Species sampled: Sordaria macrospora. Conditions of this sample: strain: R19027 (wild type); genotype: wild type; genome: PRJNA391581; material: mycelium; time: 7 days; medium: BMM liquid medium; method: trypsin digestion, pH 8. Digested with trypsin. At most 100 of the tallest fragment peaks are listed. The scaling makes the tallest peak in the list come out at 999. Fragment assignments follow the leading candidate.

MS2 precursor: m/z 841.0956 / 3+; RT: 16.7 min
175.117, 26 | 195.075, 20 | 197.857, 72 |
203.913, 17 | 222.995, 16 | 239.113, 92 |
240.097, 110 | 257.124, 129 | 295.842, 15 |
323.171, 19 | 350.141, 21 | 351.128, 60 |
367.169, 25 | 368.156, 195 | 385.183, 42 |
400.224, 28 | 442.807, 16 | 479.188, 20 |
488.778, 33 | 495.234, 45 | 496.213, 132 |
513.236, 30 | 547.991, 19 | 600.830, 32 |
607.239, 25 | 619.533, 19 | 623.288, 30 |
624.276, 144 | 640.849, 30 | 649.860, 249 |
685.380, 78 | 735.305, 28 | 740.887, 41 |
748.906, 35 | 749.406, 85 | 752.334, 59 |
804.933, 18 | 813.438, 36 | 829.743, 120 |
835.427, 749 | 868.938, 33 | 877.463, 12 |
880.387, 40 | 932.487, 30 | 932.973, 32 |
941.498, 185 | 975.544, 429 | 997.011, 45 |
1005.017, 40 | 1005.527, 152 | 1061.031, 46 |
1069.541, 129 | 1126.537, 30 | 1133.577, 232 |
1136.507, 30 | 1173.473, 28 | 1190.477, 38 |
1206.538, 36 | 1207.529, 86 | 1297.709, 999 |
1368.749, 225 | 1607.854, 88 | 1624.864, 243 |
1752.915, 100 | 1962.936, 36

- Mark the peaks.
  [(175.12, "y1"), (239.11, "b2-18"), (240.10, "b2-17"), (257.12, "b2"), (323.17, "PPQ internal"), (367.17, "b3-18"), (368.16, "b3-17"), (385.18, "b3"), (400.22, "y3"), (495.23, "b4-18"), (496.21, "b4-17"), (513.24, "b4"), (600.83, "y10(2+)"), (623.29, "b5-18"), (624.28, "b5-17"), (640.85, "y11-17(2+)"), (748.91, "y13(2+)"), (752.33, "b6-17"), (835.43, "precursor-17(3+)"), (880.39, "b7-17"), (932.49, "y16-17(2+)"), (975.54, "y8"), (1005.02, "y17(2+)"), (1136.51, "b9-17"), (1206.54, "b10-18"), (1207.53, "b10-17"), (1297.71, "y11"), (1368.75, "y12"), (1607.85, "y14-17"), (1624.86, "y14"), (1752.92, "y15")]

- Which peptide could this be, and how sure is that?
  QQQQQQQQQAPPQPPRPQPQR (almost certain, 99%)

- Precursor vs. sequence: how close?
  Theoretical m/z = 841.0971, thus error = -1.8 ppm.

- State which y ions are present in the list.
  y1, y3, y8, y10, y11, y12, y13, y14, y15 and y17.